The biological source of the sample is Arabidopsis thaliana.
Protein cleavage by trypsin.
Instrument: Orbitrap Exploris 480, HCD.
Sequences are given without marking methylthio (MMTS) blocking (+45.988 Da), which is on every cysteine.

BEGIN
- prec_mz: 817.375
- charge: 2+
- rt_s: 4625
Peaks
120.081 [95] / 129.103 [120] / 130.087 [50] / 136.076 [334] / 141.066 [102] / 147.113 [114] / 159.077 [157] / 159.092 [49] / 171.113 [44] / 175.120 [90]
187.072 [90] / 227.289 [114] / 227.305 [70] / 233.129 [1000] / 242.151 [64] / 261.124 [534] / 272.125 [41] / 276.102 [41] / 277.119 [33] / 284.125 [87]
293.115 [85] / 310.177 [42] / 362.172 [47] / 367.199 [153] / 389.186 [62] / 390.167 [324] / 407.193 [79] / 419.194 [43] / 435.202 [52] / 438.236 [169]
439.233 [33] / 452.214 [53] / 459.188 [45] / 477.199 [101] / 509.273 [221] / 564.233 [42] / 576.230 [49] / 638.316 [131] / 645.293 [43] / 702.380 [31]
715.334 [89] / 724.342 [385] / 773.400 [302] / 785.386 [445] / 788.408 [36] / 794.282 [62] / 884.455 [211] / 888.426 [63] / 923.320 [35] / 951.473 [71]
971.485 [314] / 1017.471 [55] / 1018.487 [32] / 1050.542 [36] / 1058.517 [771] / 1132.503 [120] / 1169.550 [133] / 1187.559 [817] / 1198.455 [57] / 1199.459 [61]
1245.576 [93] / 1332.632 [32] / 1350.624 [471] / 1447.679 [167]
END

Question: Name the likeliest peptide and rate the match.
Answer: GEPYESSVFEAAGYK
Probability: 0.99
Lower-ranked matches: n/a

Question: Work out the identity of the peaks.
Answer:
120.081 → F immonium
129.103 → y1-18
130.087 → y1-17
136.076 → Y immonium
147.113 → y1
159.077 → a2
187.072 → b2
233.129 → internal PY-28
261.124 → internal PY
272.125 → internal EAA
277.119 → internal FE
284.125 → b3
293.115 → internal YE
310.177 → y2
367.199 → y3
390.167 → internal EPY
419.194 → internal FEAA
438.236 → y4
477.199 → internal PYES
509.273 → y5
564.233 → internal PYESS
576.230 → b5
638.316 → y6
715.334 → y13-18(2+)
724.342 → y13(2+)
785.386 → y7
884.455 → y8
971.485 → y9
1058.517 → y10
1169.550 → y11-18
1187.559 → y11
1350.624 → y12
1447.679 → y13

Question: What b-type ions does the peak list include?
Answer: b2, b3 and b5.